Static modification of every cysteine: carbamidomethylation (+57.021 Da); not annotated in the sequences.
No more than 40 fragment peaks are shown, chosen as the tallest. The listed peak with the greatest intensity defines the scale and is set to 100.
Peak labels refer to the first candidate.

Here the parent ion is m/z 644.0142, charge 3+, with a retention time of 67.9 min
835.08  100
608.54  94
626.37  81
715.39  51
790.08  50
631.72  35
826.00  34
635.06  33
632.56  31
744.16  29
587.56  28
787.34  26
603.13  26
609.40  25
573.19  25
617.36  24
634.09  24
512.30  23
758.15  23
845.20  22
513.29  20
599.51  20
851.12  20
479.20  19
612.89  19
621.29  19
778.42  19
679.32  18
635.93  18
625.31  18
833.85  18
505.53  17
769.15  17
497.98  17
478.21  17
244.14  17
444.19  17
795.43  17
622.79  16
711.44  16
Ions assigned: 244.14 -> y2 +PK | 444.19 -> y4 +SL | 573.19 -> y5 +E | 715.39 -> y7 +AA | 795.43 -> y15++ | 845.20 -> y16++ +V | 608.54 -> b12++ | 679.32 -> b14++ +AA | 744.16 -> b15++ +E | 787.34 -> b16++ +S | 599.51 -> b12-H2O++ | 635.06 -> b13-H2O++ | 778.42 -> b16-H2O++ | 835.08 -> b17-H2O++
First choice: AAVVQTAEFGQLAAESLPK
Probability: 90%
Also possible: none found
Share of listed intensity explained: 43%
Backbone bonds with an ion: 7 of 18
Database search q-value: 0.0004
Order not shown by the fragments: A1-V3, Q5-L12, P18-K19

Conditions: Proteolysis was carried out with trypsin. Ions fragmented via CID. Fragment tolerance: 0.5 m/z.